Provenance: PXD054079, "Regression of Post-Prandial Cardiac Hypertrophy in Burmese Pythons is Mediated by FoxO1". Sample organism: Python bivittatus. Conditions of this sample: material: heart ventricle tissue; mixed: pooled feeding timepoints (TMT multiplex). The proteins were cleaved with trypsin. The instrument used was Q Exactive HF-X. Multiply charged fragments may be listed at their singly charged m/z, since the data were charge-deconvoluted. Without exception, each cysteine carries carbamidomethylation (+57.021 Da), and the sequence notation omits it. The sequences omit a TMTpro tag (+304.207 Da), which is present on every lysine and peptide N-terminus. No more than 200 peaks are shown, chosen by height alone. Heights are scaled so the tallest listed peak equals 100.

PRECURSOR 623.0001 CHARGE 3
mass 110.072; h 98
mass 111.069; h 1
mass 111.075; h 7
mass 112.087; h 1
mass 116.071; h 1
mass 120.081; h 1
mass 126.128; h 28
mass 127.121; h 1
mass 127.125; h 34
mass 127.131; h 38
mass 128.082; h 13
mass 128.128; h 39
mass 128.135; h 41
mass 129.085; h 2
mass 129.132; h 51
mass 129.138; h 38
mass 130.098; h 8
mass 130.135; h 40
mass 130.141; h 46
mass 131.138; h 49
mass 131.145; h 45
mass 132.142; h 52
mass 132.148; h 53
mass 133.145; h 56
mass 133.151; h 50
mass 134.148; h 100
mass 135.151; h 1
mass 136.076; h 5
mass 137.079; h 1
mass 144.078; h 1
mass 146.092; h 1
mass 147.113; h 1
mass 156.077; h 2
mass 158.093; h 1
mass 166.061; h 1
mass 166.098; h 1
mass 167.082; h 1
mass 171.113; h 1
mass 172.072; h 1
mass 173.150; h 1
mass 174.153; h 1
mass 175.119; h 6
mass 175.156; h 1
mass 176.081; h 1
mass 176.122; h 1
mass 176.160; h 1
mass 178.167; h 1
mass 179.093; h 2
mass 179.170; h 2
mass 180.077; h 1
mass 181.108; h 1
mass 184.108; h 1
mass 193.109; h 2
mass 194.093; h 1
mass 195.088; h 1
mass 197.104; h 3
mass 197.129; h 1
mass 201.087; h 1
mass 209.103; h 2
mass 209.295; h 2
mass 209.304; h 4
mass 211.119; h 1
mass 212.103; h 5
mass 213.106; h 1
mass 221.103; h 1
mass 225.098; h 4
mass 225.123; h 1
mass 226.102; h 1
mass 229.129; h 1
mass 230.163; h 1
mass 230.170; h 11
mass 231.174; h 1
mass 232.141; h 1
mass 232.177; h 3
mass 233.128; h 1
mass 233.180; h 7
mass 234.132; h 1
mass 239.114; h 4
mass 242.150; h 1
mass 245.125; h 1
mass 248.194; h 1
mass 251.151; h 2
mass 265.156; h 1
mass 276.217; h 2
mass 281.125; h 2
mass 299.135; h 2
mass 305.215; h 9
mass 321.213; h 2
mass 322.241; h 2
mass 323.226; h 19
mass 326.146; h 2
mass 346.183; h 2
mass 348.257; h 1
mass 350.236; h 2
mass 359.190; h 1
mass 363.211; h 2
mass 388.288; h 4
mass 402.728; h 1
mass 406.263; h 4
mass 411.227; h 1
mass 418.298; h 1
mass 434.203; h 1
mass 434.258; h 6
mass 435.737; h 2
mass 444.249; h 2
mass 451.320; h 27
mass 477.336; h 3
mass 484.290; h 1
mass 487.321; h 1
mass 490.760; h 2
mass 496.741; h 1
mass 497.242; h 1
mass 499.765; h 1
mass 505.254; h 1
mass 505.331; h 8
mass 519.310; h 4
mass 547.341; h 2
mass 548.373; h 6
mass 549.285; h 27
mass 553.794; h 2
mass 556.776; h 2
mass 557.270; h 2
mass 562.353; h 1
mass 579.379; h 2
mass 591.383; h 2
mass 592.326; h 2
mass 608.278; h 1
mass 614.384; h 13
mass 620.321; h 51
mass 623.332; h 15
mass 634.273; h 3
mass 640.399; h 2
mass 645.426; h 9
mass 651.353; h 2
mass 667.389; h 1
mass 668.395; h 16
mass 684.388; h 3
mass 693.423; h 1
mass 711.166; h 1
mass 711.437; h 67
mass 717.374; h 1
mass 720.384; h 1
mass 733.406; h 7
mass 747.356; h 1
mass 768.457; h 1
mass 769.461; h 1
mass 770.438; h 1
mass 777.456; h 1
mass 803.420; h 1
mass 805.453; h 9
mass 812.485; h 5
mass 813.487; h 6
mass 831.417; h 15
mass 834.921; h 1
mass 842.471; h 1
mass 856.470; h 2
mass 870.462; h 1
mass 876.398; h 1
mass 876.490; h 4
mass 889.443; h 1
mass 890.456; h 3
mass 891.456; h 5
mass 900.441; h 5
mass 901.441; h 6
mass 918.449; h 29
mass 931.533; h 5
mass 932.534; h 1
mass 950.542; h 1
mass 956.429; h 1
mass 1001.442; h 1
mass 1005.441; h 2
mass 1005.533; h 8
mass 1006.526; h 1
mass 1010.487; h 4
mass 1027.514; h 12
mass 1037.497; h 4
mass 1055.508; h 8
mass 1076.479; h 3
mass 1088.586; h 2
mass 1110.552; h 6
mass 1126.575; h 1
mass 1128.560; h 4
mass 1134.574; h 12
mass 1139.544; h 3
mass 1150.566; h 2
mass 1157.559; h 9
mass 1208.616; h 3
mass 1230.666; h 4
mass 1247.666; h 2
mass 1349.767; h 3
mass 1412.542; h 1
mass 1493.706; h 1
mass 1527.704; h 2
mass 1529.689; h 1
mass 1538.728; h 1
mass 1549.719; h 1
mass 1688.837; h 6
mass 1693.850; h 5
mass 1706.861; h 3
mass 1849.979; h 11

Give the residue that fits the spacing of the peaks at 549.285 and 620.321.
The distance between the peaks is 71.036, which fits the residue mass of alanine (A), 71.037.

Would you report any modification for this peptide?
No.

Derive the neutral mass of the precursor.
Multiplying (m/z − 1.00728) by 3 gives a neutral mass of 1865.978 Da.

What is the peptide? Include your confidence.
EDAPNSHTPYK
Match probability: 0.99
Other possibilities: n/a

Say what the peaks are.
y1 at 451.320 | y2 at 614.384 | y3 at 711.437 | y4 at 812.485 | y8 at 1247.666 | b1 at 434.258 | b2 at 549.285 | b3 at 620.321 | b4 at 717.374 | b5 at 831.417 | b6 at 918.449 | b7 at 1055.508 | y3-18 at 693.423 | y5-18 at 931.533 | b6-18 at 900.441 | b7-18 at 1037.497 | a1 at 406.263 | a3 at 592.326 | a5 at 803.420 | a6 at 890.456 | a7 at 1027.514 | internal PN-28 at 184.108 | internal SH-28 at 197.104 | internal HT-28 at 211.119 | internal PN at 212.103 | internal HT-18 at 221.103 | internal SH at 225.098 | internal HT at 239.114 | internal PNS-18 at 281.125 | internal PNS at 299.135 | internal SHT at 326.146 | immonium H at 110.072 | immonium Y at 136.076 | whole tag at 305.215 | reporter at 126.128 | reporter at 127.121 | reporter at 127.125 | reporter at 127.131 | reporter at 128.128 | reporter at 128.135 | reporter at 129.132 | reporter at 129.138 | reporter at 130.135 | reporter at 130.141 | reporter at 131.138 | reporter at 131.145 | reporter at 132.142 | reporter at 132.148 | reporter at 133.145 | reporter at 133.151 | reporter at 134.148 | reporter at 135.151 | immonium H isotope at 111.075 | immonium Y isotope at 137.079 | internal PN isotope at 213.106 | internal SH isotope at 226.102 | y5-18 isotope at 932.534

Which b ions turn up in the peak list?
b1, b2, b3, b4, b5, b6 and b7.